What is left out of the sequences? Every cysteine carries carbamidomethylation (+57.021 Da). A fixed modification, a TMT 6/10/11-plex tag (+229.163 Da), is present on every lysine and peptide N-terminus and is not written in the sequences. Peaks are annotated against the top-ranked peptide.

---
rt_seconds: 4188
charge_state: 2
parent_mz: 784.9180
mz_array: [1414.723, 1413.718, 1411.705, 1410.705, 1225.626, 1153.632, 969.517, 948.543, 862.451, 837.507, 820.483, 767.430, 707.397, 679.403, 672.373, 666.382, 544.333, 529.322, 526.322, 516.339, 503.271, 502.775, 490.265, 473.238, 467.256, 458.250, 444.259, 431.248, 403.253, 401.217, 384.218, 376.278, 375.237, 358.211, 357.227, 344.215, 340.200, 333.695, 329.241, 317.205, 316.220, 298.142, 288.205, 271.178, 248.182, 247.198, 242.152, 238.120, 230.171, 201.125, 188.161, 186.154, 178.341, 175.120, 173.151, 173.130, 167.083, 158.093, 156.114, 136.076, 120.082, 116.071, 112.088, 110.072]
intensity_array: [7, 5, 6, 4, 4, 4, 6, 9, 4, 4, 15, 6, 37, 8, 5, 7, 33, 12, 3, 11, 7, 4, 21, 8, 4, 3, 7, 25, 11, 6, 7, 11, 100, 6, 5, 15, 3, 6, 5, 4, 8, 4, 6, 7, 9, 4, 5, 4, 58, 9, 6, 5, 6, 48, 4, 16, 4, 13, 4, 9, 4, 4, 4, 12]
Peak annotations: [(175.120, "y1 +R"), (288.205, "y2 +L"), (375.237, "y3 +S"), (490.265, "y4 +N(deam)"), (862.451, "y7 +LQM"), (1225.626, "y10 +TVY"), (344.215, "b1 +N"), (544.333, "b3 +TV"), (707.397, "b4 +Y"), (820.483, "b5 +L"), (948.543, "b6 +Q"), (158.093, "y1-NH3"), (271.178, "y2-NH3"), (357.227, "y3-H2O"), (358.211, "y3-NH3"), (473.238, "y4-NH3"), (526.322, "b3-H2O"), (316.220, "a1"), (516.339, "a3"), (679.403, "a4"), (173.130, "TV-CO internal"), (201.125, "TV internal"), (242.152, "LQ internal"), (112.088, "imm R-NH3"), (136.076, "imm Y"), (230.171, "whole tag")]
Hits:
1. NTVYLQMN(deam)SLR: firm
Molecular formula: C65[13C]4H114N17[15N]O21S
Precursor error: -1.1 ppm
Bond coverage: 9 of 10
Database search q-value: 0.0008

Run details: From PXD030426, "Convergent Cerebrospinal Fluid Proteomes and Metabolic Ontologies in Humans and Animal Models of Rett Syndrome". The study's record names Homo sapiens and Rattus norvegicus. The peptides come from proteins digested with trypsin. Spectra were acquired by HCD fragmentation; the instrument was Orbitrap Fusion Lumos.